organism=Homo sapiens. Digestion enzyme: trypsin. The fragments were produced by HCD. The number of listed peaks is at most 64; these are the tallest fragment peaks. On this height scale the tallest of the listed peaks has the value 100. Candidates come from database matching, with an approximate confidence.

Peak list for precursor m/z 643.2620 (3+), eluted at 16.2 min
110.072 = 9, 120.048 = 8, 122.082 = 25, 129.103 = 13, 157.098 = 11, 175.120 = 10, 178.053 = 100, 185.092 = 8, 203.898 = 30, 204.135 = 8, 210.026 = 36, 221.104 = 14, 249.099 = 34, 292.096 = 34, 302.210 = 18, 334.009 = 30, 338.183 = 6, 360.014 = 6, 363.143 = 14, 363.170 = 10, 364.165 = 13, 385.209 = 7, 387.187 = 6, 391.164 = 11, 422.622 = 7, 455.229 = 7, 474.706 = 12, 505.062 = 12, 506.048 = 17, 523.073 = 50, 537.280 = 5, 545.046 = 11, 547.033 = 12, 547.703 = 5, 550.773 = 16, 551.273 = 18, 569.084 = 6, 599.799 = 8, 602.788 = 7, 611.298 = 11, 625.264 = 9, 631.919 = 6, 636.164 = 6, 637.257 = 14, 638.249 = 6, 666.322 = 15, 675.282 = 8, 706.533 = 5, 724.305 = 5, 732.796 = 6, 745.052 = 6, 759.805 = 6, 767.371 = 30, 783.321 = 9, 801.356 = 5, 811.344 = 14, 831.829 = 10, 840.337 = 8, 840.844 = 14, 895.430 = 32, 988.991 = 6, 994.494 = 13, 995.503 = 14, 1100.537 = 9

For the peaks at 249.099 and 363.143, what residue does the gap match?
Delta = 114.044; match: asparagine (N) (residue mass 114.043).

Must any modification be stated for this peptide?
Yes, record cyclisation to pyroglutamate on the N-terminus, carbamidomethylation on C13 and carbamidomethylation on C16.

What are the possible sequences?
[Gln->pyro-Glu]-QHNTDTGGADHSC[Carbamidomethyl]SIC[Carbamidomethyl]GK - high, 99%

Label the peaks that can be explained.
110.072 (imm H), 129.103 (y1-H2O), 204.135 (y2), 221.104 (a2), 249.099 (b2), 363.143 (b3), 364.165 (y3), 474.706 (y8 2+), 637.257 (prec-H2O 3+), 675.282 (y13 2+), 724.305 (y6), 732.796 (y14 2+), 783.321 (y15 2+), 811.344 (y7), 831.829 (y16-NH3 2+), 840.337 (y16 2+), 840.844 (y16 2+ M+1)

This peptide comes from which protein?
Ras-responsive element-binding protein 1 (RREB1, Q92766), residues 87 to 104.

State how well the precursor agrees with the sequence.
From the calculated m/z, 643.2601, an error of +3.0 ppm follows.

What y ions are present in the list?
y2, y3, y6, y7, y8, y13, y14, y15 and y16.